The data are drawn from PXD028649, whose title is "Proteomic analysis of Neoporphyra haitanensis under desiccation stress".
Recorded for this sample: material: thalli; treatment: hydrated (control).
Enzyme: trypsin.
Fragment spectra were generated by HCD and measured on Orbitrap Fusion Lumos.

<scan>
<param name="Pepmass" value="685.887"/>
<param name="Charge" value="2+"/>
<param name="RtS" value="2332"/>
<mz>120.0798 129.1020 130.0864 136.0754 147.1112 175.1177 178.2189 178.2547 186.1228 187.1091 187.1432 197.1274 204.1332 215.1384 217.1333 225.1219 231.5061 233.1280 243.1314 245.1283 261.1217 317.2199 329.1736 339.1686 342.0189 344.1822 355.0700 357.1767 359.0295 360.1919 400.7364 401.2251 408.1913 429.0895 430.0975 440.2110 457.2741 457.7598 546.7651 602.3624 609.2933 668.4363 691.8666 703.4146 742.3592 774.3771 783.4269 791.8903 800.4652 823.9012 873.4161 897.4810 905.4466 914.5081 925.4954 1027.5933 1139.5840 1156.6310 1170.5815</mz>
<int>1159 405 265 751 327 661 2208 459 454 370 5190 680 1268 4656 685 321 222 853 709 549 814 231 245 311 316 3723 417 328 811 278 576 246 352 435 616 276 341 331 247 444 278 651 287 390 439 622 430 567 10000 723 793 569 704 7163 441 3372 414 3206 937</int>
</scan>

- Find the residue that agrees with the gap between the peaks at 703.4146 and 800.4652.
  The match is proline (P): gap 97.0506, residue mass 97.0528.

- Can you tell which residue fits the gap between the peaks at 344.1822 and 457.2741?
  Difference 113.0919, in line with leucine or isoleucine (L/I) (residue mass 113.0841).

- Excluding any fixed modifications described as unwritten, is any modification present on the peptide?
  Negative.

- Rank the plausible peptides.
  TLEINPTNSIIR (confidence 99%)

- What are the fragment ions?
  175.12 [y1]; 187.14 [a2]; 197.13 [b2-H2O]; 215.14 [b2]; 339.17 [int EIN-H2O]; 344.18 [b3]; 357.18 [int EIN]; 400.74 [y7^2+]; 457.27 [b4]; 457.76 [y8^2+]; 602.36 [y5]; 703.41 [y6]; 783.43 [y7-NH3]; 800.47 [y7]; 897.48 [y8-NH3]; 914.51 [y8]; 1027.59 [y9]; 1156.63 [y10]

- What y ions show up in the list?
  y1, y5, y6, y7, y8, y9 and y10.

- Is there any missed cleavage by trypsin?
  Zero missed sites.